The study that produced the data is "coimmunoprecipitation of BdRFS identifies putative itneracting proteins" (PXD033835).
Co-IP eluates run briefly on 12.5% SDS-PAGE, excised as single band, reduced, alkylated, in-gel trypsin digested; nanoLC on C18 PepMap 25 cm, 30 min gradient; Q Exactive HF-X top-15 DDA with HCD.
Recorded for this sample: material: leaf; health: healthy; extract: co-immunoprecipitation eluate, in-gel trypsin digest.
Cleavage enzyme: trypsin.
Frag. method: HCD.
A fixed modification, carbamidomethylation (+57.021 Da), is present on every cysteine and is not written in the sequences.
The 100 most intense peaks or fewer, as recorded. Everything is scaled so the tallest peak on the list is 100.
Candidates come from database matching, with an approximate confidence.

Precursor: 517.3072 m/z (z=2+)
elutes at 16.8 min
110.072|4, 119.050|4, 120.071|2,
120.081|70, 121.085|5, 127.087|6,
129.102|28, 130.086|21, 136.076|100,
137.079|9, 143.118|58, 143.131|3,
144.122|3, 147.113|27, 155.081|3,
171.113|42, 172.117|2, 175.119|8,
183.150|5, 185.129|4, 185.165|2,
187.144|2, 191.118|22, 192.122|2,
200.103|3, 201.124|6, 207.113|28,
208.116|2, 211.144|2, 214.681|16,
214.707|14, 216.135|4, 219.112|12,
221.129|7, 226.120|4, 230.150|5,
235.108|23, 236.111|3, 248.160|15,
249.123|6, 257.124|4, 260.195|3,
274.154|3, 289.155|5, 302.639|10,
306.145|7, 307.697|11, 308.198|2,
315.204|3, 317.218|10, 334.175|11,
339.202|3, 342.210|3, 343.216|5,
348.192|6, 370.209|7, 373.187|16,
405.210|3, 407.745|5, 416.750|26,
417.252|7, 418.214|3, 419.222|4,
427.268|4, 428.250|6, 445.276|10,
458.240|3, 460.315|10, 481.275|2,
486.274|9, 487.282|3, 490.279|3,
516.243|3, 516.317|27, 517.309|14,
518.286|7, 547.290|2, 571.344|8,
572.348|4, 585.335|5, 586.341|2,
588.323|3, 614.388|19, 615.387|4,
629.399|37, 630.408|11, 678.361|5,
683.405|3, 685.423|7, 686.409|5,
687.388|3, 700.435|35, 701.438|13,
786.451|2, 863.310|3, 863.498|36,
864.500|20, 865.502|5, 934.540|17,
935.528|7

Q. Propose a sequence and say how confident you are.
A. VAYALAQGLK
ID confidence: 99%

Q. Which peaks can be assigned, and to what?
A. 147.113 y1, 260.195 y2, 317.218 y3, 445.276 y4, 629.399 y6, 315.204 y6++, 700.435 y7, 863.498 y8, 934.540 y9, 171.113 b2, 334.175 b3, 405.210 b4, 129.102 y1-H2O, 130.086 y1-NH3, 427.268 y4-H2O, 428.250 y4-NH3, 683.405 y7-NH3, 342.210 y7-NH3++, 143.118 a2, 517.309 parent++, 185.129 internal-AL, 200.103 internal-AQ, 207.113 internal-AY-CO, 235.108 internal-AY, 257.124 internal-AQG, 306.145 internal-AYA, 348.192 internal-YAL, 370.209 internal-LAQG, 136.076 imm Y, 137.079 imm Y iso1, 144.122 a2 iso1, 172.117 b2 iso1, 208.116 internal-AY-CO iso1, 236.111 internal-AY iso1, 630.408 y6 iso1, 701.438 y7 iso1, 864.500 y8 iso1, 865.502 y8 iso2

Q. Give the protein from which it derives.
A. Triosephosphate isomerase, cytosolic (LOC100842850, I1HC04), residues 114 to 123.

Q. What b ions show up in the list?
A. b2, b3 and b4.

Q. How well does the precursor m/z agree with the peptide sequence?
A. Referenced to the computed m/z of 517.3057, the error is +3.0 ppm.

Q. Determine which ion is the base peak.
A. m/z 136.076, ion imm Y, the immonium ion of tyrosine.